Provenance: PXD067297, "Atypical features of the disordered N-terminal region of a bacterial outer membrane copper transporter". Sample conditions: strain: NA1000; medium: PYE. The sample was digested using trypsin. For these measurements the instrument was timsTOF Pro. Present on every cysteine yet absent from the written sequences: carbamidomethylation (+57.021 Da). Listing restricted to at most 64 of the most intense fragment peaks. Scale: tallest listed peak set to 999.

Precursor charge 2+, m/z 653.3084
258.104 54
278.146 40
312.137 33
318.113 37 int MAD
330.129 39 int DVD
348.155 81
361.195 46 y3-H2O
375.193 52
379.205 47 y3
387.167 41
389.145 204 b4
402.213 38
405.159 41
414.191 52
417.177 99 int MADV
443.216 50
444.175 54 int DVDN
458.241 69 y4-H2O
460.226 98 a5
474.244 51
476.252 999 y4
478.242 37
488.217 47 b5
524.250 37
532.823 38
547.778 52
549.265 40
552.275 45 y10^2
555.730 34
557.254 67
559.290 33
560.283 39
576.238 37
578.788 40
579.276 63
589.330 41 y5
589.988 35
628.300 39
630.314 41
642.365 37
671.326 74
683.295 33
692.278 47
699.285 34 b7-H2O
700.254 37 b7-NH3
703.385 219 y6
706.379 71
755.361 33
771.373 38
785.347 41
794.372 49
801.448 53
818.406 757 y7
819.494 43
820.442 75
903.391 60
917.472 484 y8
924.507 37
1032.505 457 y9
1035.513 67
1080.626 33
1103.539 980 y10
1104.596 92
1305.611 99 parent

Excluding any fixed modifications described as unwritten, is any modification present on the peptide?
Negative.

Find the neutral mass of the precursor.
Neutral mass = 2 × (m/z − 1.00728) = 1304.602 Da.

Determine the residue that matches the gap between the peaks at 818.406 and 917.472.
The interval measures 99.066 and matches valine (V), residue mass 99.068.

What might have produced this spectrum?
AMADVDNLPTMK
Est. probability: 99%

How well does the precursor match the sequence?
Calculated m/z: 653.3125; error: -6.3 ppm.

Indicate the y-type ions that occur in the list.
y3, y4, y5, y6, y7, y8, y9 and y10.